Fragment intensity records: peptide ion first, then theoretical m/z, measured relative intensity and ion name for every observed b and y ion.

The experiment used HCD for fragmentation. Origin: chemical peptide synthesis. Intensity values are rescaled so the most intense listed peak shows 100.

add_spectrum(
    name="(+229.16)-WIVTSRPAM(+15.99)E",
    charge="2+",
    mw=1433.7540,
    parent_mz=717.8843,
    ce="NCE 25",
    peaks=[(1019.5190, 39, "y9+"), (972.5828, 12, "b6+"), (906.4349, 30, "y8+"), (807.3665, 23, "y7+"), (706.3188, 10, "y6+"), (644.3577, 46, "b9++"), (628.4020, 42, "b3+"), (570.8400, 11, "b8++"), (529.3336, 71, "b2+"), (486.7950, 50, "b6++"), (463.1857, 52, "y4+"), (416.2495, 100, "b1+"), (295.0958, 14, "y2+"), (148.0604, 3, "y1+")]
)

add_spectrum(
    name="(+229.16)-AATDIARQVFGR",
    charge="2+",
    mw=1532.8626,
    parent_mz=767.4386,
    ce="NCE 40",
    peaks=[(1233.6698, 4, "y11+"), (1061.5851, 8, "y9+"), (1056.6000, 3, "b8+"), (946.5581, 18, "y8+"), (928.5413, 9, "b7+"), (833.4741, 5, "y7+"), (772.4402, 23, "b6+"), (701.4031, 32, "b5+"), (680.3828, 10, "b11++"), (617.3386, 6, "y11++"), (606.3358, 16, "y5+"), (588.3190, 100, "b4+"), (578.3378, 4, "b9++"), (528.8036, 8, "b8++"), (478.2773, 9, "y4+"), (473.7827, 31, "y8++"), (464.7743, 9, "b7++"), (379.2088, 8, "y3+"), (372.2444, 18, "b2+"), (301.2073, 41, "b1+"), (232.1404, 8, "y2+"), (175.1190, 51, "y1+")]
)

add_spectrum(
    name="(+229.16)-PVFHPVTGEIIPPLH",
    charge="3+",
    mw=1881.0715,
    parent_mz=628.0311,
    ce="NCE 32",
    peaks=[(1419.8197, 4, "b11+"), (1193.6516, 2, "b9+"), (976.5462, 7, "y9+"), (875.4985, 3, "y8+"), (807.4663, 5, "b13++"), (710.4187, 58, "b4+"), (653.8715, 41, "b10++"), (597.3295, 67, "b9++"), (586.8373, 5, "y11++"), (576.3504, 4, "y5+"), (573.3598, 22, "b3+"), (532.8082, 3, "b8++"), (504.2974, 7, "b7++"), (463.2664, 68, "y4+"), (453.7736, 13, "b6++"), (426.2914, 4, "b2+"), (404.2394, 7, "b5++"), (366.2136, 8, "y3+"), (355.7130, 21, "b4++"), (269.1608, 3, "y2+"), (156.0768, 100, "y1+")]
)

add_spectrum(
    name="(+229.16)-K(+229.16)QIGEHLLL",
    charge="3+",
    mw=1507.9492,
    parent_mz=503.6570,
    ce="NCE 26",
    peaks=[(689.4346, 1, "b8++"), (632.8925, 24, "b7++"), (576.3505, 100, "b6++"), (507.8210, 25, "b5++"), (245.1860, 10, "y2+")]
)

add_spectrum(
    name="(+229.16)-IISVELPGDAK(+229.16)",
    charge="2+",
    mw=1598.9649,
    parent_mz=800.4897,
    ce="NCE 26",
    peaks=[(1257.7252, 35, "y10+"), (1224.7037, 4, "b10+"), (1153.6666, 49, "b9+"), (1144.6411, 36, "y9+"), (1057.6091, 12, "y8+"), (1038.6396, 2, "b8+"), (981.6182, 2, "b7+"), (958.5406, 30, "y7+"), (884.5654, 79, "b6+"), (829.4981, 28, "y6+"), (771.4814, 52, "b5+"), (716.4140, 100, "y5+"), (642.4388, 23, "b4+"), (619.3613, 5, "y4+"), (562.3398, 4, "y3+"), (543.3704, 20, "b3+"), (456.3383, 35, "b2+"), (447.3128, 90, "y2+"), (376.2757, 11, "y1+"), (343.2543, 45, "b1+")]
)

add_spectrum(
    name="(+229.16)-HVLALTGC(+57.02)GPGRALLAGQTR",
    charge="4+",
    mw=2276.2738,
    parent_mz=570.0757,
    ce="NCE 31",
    peaks=[(906.4991, 2, "y18++"), (849.9570, 18, "y17++"), (829.4890, 2, "y8+"), (816.9639, 2, "b14++"), (814.4385, 13, "y16++"), (763.5027, 7, "b5+"), (760.4219, 2, "b13++"), (757.8964, 50, "y15++"), (707.3726, 46, "y14++"), (678.8619, 14, "y13++"), (650.4187, 29, "b4+"), (645.3679, 5, "y6+"), (598.8466, 18, "y12++"), (579.3816, 11, "b3+"), (570.3358, 100, "y11++"), (532.2838, 7, "y5+"), (505.6001, 1, "y15+++"), (466.2975, 21, "b2+"), (452.9103, 1, "y13+++"), (432.7789, 3, "b6++"), (382.2550, 4, "b5++"), (367.2291, 12, "b1+"), (325.7130, 27, "b4++"), (290.1944, 15, "b3++"), (233.6524, 3, "b2++"), (175.1190, 2, "y1+")]
)

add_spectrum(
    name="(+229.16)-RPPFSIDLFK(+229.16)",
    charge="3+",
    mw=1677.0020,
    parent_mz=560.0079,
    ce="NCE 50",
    peaks=[(1195.6924, 2, "y8+"), (1155.6724, 2, "b8+"), (1098.6396, 2, "y7+"), (1042.5883, 52, "b7+"), (951.5712, 4, "y6+"), (927.5613, 5, "b6+"), (864.5392, 4, "y5+"), (814.4773, 14, "b5+"), (751.4551, 25, "y4+"), (727.4453, 6, "b4+"), (636.4282, 32, "y3+"), (580.3768, 3, "b3+"), (578.3398, 2, "b8++"), (523.3442, 83, "y2+"), (521.7978, 85, "b7++"), (483.3241, 3, "b2+"), (464.2843, 10, "b6++"), (432.7733, 2, "y5++"), (407.7423, 29, "b5++"), (386.2713, 71, "b1+"), (376.2757, 100, "y1+"), (376.2312, 7, "y4++"), (364.2263, 9, "b4++"), (290.6920, 10, "b3++"), (242.1657, 10, "b2++"), (193.6393, 5, "b1++")]
)

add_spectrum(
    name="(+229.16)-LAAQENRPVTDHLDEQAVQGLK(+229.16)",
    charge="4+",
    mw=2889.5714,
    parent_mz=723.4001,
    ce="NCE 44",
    peaks=[(1424.7695, 2, "b11+"), (895.4733, 5, "b14++"), (856.4726, 3, "b6+"), (844.5453, 2, "y6+"), (837.9599, 2, "b13++"), (782.4064, 5, "b19+++"), (781.4178, 14, "b12++"), (773.5082, 4, "y5+"), (742.4297, 9, "b5+"), (712.8884, 100, "b11++"), (674.4398, 12, "y4+"), (655.3749, 3, "b10++"), (640.3322, 4, "b15+++"), (613.3871, 9, "b4+"), (604.8511, 3, "b9++"), (597.3180, 13, "b14+++"), (546.3813, 33, "y3+"), (521.2810, 9, "b12+++"), (506.7905, 9, "b7++"), (489.3598, 11, "y2+"), (485.3285, 11, "b3+"), (414.2914, 13, "b2+"), (376.2757, 42, "y1+"), (343.2543, 21, "b1+")]
)

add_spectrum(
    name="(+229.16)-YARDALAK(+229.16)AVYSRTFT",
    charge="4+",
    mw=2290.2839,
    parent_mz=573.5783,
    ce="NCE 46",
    peaks=[(990.5570, 26, "b7+"), (962.5621, 4, "b13++"), (944.4836, 24, "y8+"), (919.5199, 7, "b6+"), (884.5115, 8, "b12++"), (873.4465, 17, "y7+"), (778.9536, 9, "y12++"), (774.3781, 34, "y6+"), (759.4639, 7, "b10++"), (743.4350, 7, "y11++"), (735.3987, 10, "b4+"), (709.9296, 16, "b9++"), (686.8929, 27, "y10++"), (651.3744, 16, "y9++"), (633.6932, 3, "y15+++"), (620.3718, 7, "b3+"), (611.3148, 21, "y5+"), (590.0101, 21, "b12+++"), (560.9995, 24, "b11+++"), (524.2827, 7, "y4+"), (506.6450, 52, "b10+++"), (495.7821, 12, "b7++"), (473.6222, 52, "b9+++"), (464.2707, 60, "b2+"), (460.2636, 19, "b6++"), (449.9431, 18, "b8+++"), (403.7216, 16, "b5++"), (393.2336, 60, "b1+"), (368.2030, 100, "b4++"), (310.6895, 48, "b3++"), (267.1339, 21, "y2+"), (120.0655, 21, "y1+")]
)

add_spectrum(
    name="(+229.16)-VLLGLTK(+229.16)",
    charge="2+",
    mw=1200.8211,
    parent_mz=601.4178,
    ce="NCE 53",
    peaks=[(873.5970, 2, "y6+"), (760.5130, 3, "y5+"), (725.5123, 1, "b5+"), (647.4290, 8, "y4+"), (612.4282, 14, "b4+"), (590.4075, 3, "y3+"), (555.4067, 11, "b3+"), (477.3234, 15, "y2+"), (442.3227, 43, "b2+"), (376.2757, 22, "y1+"), (329.2386, 100, "b1+")]
)